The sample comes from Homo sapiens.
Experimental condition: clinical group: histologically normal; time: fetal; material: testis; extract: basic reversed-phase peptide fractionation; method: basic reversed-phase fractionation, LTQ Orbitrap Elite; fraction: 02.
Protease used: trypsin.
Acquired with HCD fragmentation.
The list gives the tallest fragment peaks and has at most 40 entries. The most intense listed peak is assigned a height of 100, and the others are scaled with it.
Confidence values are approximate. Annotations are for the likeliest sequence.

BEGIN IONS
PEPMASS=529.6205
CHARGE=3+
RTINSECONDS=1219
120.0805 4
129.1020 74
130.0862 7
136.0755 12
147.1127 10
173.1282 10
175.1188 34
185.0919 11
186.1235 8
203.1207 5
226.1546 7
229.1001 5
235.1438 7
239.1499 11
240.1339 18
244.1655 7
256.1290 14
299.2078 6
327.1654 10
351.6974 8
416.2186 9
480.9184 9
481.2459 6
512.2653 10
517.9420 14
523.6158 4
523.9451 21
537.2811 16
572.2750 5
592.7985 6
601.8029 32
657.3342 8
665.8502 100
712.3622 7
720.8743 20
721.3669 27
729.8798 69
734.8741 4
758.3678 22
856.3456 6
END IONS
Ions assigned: b2-H2O²⁺ at 120.08; y1 at 175.12; b2-H2O at 239.15; b2-NH3 at 240.13; y5²⁺ at 351.70; y6²⁺ at 416.22; precursor-H2O³⁺ at 523.62; precursor-NH3³⁺ at 523.95; y8²⁺ at 537.28; y4-NH3 at 572.28; y9-H2O²⁺ at 592.80; y9²⁺ at 601.80; y10-NH3²⁺ at 657.33; y10²⁺ at 665.85; y11-H2O²⁺ at 720.87; y11-NH3²⁺ at 721.37; y11²⁺ at 729.88
Match: KQKELEELERER
How sure: high
Close rivals: none
PTMs: none; Elemental formula: C66H115N21O24; Monoisotopic mass: 1585.8424 Da; Precursor mass error: -1.7 ppm; Share of listed intensity explained: 59%; Protein: A-kinase anchor protein 17A (AKAP17A, Q02040); Position in protein: 305-316; Neutral mass: 1585.840 Da